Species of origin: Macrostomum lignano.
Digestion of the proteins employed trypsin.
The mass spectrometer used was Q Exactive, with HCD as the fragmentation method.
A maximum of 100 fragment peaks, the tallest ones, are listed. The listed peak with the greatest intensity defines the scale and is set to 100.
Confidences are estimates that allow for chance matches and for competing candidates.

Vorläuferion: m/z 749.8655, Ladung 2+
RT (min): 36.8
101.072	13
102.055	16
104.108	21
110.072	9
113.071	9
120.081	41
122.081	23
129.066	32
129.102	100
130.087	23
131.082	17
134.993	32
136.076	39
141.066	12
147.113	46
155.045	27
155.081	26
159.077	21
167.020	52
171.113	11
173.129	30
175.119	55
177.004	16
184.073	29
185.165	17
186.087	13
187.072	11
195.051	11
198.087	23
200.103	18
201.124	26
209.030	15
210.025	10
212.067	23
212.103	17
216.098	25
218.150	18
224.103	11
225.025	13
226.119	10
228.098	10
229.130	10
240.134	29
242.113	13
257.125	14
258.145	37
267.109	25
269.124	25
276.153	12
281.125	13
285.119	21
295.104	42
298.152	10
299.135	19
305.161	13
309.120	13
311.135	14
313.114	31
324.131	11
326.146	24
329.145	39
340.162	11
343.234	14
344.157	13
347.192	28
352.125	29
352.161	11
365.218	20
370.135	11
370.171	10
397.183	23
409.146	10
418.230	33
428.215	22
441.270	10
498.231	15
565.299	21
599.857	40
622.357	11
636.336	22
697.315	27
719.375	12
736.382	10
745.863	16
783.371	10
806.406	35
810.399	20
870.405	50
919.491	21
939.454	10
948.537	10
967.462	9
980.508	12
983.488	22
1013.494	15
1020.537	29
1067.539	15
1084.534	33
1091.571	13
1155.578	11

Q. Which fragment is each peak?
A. 101.072 a2, 102.055 Imm-E, 120.081 Imm-F, 129.066 b2, 129.102 y1-18, 130.087 y1-17, 147.113 y1, 186.087 int(GAG), 198.087 int(AGS-18), 200.103 b3, 216.098 int(AGS), 229.130 a4, 257.125 b4, 258.145 y2-18, 276.153 y2, 326.146 b5-18, 344.157 b5, 347.192 y3, 397.183 b6-18, 418.230 y4, 498.231 b7-18, 565.299 y5, 636.336 y6, 719.375 y7-64, 783.371 y7, 806.406 y8-64, 870.405 y8, 919.491 y9-64, 983.488 y9, 1020.537 y10-64, 1084.534 y10, 1091.571 y11-64, 1155.578 y11

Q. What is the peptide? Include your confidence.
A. AGAGSATLSM(+15.99)AFAAEK
Probability: 99%